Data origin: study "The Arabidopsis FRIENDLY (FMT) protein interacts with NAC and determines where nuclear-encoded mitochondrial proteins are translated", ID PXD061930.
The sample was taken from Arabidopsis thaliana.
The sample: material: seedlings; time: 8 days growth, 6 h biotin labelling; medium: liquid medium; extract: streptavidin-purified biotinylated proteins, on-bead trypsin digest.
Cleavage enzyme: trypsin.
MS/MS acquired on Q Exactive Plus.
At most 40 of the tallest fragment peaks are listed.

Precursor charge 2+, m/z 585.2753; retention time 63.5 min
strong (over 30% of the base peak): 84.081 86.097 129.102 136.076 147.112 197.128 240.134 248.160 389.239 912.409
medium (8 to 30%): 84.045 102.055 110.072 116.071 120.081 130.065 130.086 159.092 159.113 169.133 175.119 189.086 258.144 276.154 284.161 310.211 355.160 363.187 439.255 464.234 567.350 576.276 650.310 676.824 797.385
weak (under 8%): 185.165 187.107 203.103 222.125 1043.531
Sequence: EKDFWTDTK - 0.99
Mods: none; Monoisotopic mass: 1168.5401 Da; Precursor mass error: -3.4 ppm; Cleavages seen: 7 of 8; Order taken from the database: E1-K2
Matched peaks: imm(E-H2O) (84.045), imm(K-NH3) (84.081), a1 (102.055), imm(F) (120.081), y1-H2O (129.102), y1-NH3 (130.086), y1 (147.112), imm(W) (159.092), b2-H2O (240.134), y2 (248.160), b2 (258.144), b3-H2O (355.160), y3 (363.187), y4 (464.234), precursor-H2O²⁺ (576.276), y5 (650.310), y6 (797.385), y7 (912.409)